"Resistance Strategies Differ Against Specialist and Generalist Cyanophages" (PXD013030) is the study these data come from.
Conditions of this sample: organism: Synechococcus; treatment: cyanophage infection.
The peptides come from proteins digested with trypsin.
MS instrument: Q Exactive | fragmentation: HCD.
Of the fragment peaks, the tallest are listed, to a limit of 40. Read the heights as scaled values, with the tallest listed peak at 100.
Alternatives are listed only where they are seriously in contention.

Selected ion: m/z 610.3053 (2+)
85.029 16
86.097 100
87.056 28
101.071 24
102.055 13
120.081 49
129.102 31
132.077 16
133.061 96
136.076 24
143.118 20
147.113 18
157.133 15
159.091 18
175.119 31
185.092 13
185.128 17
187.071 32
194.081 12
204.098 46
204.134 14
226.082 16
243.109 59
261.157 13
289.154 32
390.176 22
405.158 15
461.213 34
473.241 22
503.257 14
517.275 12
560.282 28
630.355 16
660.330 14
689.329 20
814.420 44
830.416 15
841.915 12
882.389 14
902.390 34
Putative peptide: NQFAVLTNGAAN
Confidence: very high
Monoisotopic mass: 1218.5993 Da; Error: -2.7 ppm; Share of listed intensity explained: 51%; Bonds covered: 6 of 11; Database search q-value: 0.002; Precursor neutral mass: 1218.596 Da
Interpreted peaks: 86.10 = immonium L/I; 87.06 = a1; 101.07 = immonium Q; 120.08 = immonium F; 133.06 = y1; 187.07 = y2-NH3; 204.10 = y2; 226.08 = b2-NH3; 243.11 = b2; 390.18 = b3; 461.21 = b4; 560.28 = b5; 660.33 = y7